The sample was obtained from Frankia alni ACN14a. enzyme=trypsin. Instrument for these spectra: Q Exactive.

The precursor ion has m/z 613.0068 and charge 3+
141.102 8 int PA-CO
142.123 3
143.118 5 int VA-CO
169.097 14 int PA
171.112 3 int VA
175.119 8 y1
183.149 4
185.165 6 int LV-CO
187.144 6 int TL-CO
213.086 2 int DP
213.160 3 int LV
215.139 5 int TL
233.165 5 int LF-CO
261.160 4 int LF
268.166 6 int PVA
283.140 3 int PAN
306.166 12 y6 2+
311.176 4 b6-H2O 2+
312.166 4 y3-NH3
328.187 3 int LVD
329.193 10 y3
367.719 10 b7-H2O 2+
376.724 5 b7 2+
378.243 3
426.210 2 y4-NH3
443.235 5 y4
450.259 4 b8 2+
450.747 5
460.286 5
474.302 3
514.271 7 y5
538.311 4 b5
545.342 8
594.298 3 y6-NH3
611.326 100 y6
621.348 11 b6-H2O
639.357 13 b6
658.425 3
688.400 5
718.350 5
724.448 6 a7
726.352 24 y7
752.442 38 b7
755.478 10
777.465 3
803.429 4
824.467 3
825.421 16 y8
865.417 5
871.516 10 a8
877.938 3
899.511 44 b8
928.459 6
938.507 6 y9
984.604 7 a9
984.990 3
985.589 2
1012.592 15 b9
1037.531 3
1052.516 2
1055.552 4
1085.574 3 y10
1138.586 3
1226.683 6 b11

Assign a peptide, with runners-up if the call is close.
RNPVATLFLVDPANPGR
Match confidence: 99%

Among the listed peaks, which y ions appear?
y1, y3, y4, y5, y6, y7, y8, y9 and y10.

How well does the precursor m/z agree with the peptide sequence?
We calculate m/z 613.0075, so the error is -1.1 ppm.